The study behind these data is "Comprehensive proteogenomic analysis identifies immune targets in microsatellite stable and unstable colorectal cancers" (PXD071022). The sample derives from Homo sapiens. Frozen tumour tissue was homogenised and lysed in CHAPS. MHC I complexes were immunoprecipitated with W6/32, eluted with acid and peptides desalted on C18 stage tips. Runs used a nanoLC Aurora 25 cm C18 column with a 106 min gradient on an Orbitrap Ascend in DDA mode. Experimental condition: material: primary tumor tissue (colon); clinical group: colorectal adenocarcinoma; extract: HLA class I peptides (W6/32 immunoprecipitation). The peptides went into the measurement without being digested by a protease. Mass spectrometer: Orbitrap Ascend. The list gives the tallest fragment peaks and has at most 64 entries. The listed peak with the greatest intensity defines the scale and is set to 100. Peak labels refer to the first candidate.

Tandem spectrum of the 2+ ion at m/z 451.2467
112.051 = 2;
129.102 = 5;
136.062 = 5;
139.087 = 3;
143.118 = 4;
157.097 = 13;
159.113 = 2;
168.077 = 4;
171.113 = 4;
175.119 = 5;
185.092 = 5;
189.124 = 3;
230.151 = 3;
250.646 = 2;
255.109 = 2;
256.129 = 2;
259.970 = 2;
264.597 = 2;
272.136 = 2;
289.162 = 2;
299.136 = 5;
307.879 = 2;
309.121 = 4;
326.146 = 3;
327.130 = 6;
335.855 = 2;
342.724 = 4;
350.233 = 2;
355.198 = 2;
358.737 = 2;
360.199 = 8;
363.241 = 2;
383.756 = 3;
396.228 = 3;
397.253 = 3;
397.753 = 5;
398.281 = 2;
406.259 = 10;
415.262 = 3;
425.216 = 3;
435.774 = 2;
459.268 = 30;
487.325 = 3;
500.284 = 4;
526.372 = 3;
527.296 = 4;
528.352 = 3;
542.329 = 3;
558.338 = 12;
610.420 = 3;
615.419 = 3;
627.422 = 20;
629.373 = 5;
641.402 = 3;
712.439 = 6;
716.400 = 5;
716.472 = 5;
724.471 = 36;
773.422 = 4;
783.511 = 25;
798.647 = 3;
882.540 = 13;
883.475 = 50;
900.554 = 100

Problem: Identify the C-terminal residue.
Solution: Arginine [R].

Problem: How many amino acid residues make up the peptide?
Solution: Residues: 9.

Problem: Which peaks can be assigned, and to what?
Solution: y1+ +R 175.119, y2+ +N 289.162, y3+ +A 360.199, y4+ +V 459.268, y5+ +V 558.338, y6+ +A 629.373, y7+ +S 716.400, y8+ +G 773.422, y2-NH3+ 272.136, b2-H2O+ 168.077, b3-H2O+ 255.109, b4-H2O+ 326.146, b4-NH3+ 327.130, b5-H2O+ 425.216

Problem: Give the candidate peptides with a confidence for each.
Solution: QGSAVVANR 0.99
Probably mixed in: SPTKKVAVA [z=2] - b2+ 185.092, y2+ 189.124, y5+ 487.325, b5+ 542.329, y6+ 615.419, b6+ 641.402, b7+ 712.439, y7+ 716.472